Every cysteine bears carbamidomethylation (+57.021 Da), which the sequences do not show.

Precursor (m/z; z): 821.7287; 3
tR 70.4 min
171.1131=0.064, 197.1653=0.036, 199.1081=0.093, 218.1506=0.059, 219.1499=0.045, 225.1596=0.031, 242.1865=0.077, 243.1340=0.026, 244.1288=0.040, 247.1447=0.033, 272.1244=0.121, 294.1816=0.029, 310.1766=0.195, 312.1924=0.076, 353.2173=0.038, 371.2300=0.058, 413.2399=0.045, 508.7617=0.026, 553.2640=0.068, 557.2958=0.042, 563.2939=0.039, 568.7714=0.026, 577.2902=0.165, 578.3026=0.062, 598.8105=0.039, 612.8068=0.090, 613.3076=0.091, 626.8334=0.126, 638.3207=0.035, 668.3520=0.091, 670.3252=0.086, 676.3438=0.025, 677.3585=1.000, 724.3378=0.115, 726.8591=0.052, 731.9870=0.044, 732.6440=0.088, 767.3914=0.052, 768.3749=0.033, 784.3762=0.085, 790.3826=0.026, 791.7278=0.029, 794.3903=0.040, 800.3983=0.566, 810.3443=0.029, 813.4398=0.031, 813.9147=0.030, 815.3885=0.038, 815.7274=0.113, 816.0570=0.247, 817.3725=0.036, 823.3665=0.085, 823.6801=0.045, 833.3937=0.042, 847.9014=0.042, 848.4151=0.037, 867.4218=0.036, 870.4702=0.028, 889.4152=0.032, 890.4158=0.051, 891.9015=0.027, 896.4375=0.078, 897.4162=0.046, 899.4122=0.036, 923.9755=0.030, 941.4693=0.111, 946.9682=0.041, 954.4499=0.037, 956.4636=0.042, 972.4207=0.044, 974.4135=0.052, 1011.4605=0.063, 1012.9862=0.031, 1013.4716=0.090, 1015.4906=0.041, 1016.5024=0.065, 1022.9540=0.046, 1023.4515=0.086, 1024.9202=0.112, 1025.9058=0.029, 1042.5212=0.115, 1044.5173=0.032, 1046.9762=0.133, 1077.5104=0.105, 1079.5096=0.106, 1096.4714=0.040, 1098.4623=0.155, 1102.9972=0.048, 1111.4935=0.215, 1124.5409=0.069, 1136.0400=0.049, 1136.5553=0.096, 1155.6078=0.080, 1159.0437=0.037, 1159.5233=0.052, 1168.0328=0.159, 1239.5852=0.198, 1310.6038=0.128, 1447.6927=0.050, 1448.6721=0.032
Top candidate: KLEGEIQAM[+15.9949]HADLDETLNEYK
Assignment confidence: almost certain
Modified residues: oxidation on M9
Chemical formula: C105H167N27O39S
Theoretical neutral mass: 2462.1635 Da
Error: +0.3 ppm
Intensity explained: 50%
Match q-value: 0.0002
Source protein: Unc-54 (WBGene00117763, A0A2A6B7G8)
Protein's organism: Pristionchus pacificus
Measured neutral mass: 2462.164 Da
Assigned peaks: 225.1596 = b2-17, 242.1865 = b2, 243.1340 = int(LE), 310.1766 = y2, 353.2173 = b3-18, 371.2300 = b3, 508.7617 = b9^2+, 553.2640 = y4, 557.2958 = b5, 568.7714 = b10-17^2+, 577.2902 = b10^2+, 612.8068 = b11^2+, 613.3076 = b11^2+ isotope, 670.3252 = b12^2+, 724.3378 = y12^2+, 726.8591 = b13^2+, 767.3914 = y6, 784.3762 = b14^2+, 800.3983 = p-64^3+, 815.7274 = p-18^3+, 816.0570 = p-17^3+, 890.4158 = b16-18^2+, 896.4375 = y7, 897.4162 = y15^2+, 899.4122 = b16^2+, 946.9682 = b17-18^2+, 1011.4605 = y8, 1012.9862 = b18^2+, 1016.5024 = b9, 1046.9762 = y18^2+, 1077.5104 = b19^2+, 1079.5096 = y19-64^2+, 1102.9972 = y19-17^2+, 1111.4935 = y19^2+, 1124.5409 = y9, 1136.0400 = y20-64^2+, 1136.5553 = b10-17, 1159.0437 = b20^2+, 1159.5233 = y20-17^2+, 1168.0328 = y20^2+, 1239.5852 = y10, 1310.6038 = y11, 1447.6927 = y12

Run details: Species in the dataset: Caenorhabditis briggsae and Pristionchus pacificus. The study tests whether the nematode GTSF-1 binds the RNA-dependent RNA polymerase RRF-3, rather than PIWI, across nematode species, and maps the binding domain. Immunoprecipitation with mass spectrometry of GTSF-1 from gravid adult lysates of C. briggsae and P. pacificus was compared with rabbit IgG control pull-downs or gtsf-1 deletion animals, with 4 biological replicates. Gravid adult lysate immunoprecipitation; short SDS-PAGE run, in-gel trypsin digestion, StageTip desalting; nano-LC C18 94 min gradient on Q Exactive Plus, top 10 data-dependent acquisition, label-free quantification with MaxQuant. The sample: material: whole animals (gravid adults); genotype: wild type; treatment: IgG control (rabbit IgG); time: adult; extract: immunoprecipitation. Proteolysis: trypsin. Run on Q Exactive Plus, fragmented with HCD.